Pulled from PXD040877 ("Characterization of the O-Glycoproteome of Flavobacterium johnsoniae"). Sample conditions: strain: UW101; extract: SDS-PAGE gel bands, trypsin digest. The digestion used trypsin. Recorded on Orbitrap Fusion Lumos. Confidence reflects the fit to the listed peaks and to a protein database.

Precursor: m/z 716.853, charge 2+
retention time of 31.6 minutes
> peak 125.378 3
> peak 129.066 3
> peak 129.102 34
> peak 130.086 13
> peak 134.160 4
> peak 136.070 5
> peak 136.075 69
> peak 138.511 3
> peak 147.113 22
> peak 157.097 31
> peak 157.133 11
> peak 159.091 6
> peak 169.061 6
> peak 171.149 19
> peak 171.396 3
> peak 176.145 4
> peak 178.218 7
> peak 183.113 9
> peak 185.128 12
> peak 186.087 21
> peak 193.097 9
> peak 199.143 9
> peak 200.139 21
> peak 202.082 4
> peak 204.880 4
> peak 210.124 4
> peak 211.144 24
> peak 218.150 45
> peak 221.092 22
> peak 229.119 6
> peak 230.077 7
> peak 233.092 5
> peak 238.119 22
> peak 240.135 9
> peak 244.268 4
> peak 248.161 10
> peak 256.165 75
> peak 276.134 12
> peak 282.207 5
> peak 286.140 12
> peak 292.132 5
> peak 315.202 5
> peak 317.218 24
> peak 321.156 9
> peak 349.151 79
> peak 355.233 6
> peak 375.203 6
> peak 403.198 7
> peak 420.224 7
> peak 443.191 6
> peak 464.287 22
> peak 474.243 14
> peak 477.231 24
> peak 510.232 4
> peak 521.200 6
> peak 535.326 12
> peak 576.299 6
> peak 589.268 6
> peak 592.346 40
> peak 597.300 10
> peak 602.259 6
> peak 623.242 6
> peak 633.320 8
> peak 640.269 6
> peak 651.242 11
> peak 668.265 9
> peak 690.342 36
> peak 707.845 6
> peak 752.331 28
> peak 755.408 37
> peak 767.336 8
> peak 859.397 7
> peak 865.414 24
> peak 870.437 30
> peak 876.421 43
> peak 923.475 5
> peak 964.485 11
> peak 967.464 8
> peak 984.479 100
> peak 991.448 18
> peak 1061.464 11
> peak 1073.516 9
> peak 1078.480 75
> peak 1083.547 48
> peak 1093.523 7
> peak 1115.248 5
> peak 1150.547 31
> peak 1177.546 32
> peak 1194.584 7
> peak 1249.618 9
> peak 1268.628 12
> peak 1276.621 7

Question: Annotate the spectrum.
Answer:
* 147.113 = y1
* 248.161 = y2
* 477.231 = y4
* 576.299 = y5
* 633.320 = y6
* 690.342 = y7
* 876.421 = y8
* 991.448 = y9
* 1078.480 = y10
* 1177.546 = y11
* 1276.621 = y12
* 157.097 = b2
* 256.165 = b3
* 355.233 = b4
* 130.086 = y1-NH3
* 859.397 = y8-NH3
* 129.102 = a2
* 707.845 = parent-H2O++
* 159.091 = immonium W

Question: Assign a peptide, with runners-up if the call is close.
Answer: {"GVVVSDWGGVNDTK": "90%"}
Probable co-eluting peptide: YGQVNDYGAFVAK/2 at m/z 716.35, with y2 218.150, b2 221.092, y3 317.218, b3 349.151, y4 464.287, y5 535.326, y6 592.346, y7 755.408, y8 870.437, y9 984.479, y10 1083.547, y12 1268.628